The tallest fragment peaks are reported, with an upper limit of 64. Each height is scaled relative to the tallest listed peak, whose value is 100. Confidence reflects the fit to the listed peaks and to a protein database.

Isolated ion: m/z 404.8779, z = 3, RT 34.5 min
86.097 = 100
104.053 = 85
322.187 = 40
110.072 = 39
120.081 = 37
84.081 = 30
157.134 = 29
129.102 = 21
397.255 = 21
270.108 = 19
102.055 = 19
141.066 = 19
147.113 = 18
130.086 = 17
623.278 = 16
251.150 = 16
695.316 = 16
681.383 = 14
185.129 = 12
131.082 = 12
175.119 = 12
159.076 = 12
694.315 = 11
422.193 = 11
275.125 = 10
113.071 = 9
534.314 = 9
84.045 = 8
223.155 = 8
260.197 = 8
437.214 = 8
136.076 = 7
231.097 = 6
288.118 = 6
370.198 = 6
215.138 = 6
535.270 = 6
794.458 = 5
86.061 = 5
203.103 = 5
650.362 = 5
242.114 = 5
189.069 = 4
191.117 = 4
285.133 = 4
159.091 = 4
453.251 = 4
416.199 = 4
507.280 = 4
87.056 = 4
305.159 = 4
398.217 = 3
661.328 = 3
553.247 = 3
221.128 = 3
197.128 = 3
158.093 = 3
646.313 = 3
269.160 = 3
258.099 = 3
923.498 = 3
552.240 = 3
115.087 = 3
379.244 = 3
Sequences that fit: {"MGTEIFHHLK": "99%"}
Precursor error: -0.2 ppm | Share of listed intensity explained: 69% | Bonds covered: 6 of 9 | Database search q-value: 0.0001 | Neutral mass: 1211.612 Da | Residues the ladder does not order: M1-G2, T3-I5
Explained peaks: {"84.045": "imm(E-H2O)", "84.081": "imm(K-NH3)", "86.097": "imm(L/I)", "102.055": "imm(E)", "104.053": "imm(M)", "110.072": "imm(H)", "120.081": "imm(F)", "129.102": "y1-H2O", "130.086": "y1-NH3", "131.082": "int GT-CO", "141.066": "int GT-H2O", "147.113": "y1", "159.076": "int GT", "189.069": "b2", "203.103": "int TE-CO", "223.155": "int HL-CO", "231.097": "int TE", "251.150": "int HL", "260.197": "y2", "270.108": "int GTE-H2O", "275.125": "int HH", "285.133": "int FH", "288.118": "int GTE", "379.244": "y3-H2O", "397.255": "y3", "398.217": "int IFH", "422.193": "int FHH", "453.251": "y7-H2O++", "534.314": "y4", "681.383": "y5"}

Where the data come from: The enzyme used for digestion was trypsin. Instrument = Q Exactive; fragmentation = HCD.